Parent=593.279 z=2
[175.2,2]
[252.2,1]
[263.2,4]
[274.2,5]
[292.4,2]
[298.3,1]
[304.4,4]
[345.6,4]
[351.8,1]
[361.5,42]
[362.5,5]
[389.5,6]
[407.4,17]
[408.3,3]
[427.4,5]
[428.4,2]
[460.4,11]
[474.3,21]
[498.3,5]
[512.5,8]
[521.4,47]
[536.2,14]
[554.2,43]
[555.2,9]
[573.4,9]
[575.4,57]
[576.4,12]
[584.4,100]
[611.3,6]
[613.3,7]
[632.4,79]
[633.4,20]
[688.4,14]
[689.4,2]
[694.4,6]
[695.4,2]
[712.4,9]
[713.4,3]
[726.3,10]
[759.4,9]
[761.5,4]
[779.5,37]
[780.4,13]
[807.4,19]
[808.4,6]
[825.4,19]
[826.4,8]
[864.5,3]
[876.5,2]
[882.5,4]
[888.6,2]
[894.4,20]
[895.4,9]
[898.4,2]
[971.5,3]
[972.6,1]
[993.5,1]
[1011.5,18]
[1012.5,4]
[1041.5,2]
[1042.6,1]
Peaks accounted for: 175.2 = y(1), 274.2 = b(3)-H2O, 304.4 = y(2), 407.4 = b(4), 408.3 = b(4) 13C, 474.3 = y(4), 512.5 = y(9)-H2O(2+), 521.4 = y(9)(2+), 536.2 = b(5)-H2O, 554.2 = b(5), 555.2 = b(5) 13C, 575.4 = y(5), 576.4 = y(5) 13C, 584.4 = precursor-H2O(2+), 611.3 = b(6), 632.4 = y(6), 633.4 = y(6) 13C, 694.4 = b(7)-H2O, 712.4 = b(7), 713.4 = b(7) 13C, 761.5 = y(7)-H2O, 779.5 = y(7), 780.4 = y(7) 13C, 807.4 = b(8)-H2O, 808.4 = b(8)-H2O 13C, 825.4 = b(8), 826.4 = b(8) 13C, 864.5 = b(9)-H2O, 876.5 = y(8)-H2O, 882.5 = b(9), 894.4 = y(8), 895.4 = y(8) 13C, 993.5 = b(10)-H2O, 1011.5 = b(10), 1012.5 = b(10) 13C, 1041.5 = y(9), 1042.6 = y(9) 13C
Candidates:
1) GSFDFGTIGER (99%)
Mods: none
Theoretical neutral mass: 1184.5462 Da
Share of listed intensity explained: 81%
Backbone bonds with an ion: 9 of 10
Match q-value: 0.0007
Taxon: Synechocystis sp.
Neutral mass: 1184.543 Da

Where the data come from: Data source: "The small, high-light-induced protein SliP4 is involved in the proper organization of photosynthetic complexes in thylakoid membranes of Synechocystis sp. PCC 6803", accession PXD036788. Organism of origin: Synechocystis sp. PCC 6803. Digestion: trypsin. Tandem mass spectra were obtained on LTQ Orbitrap Velos. The fragment scans are low resolution (about ±0.5 m/z).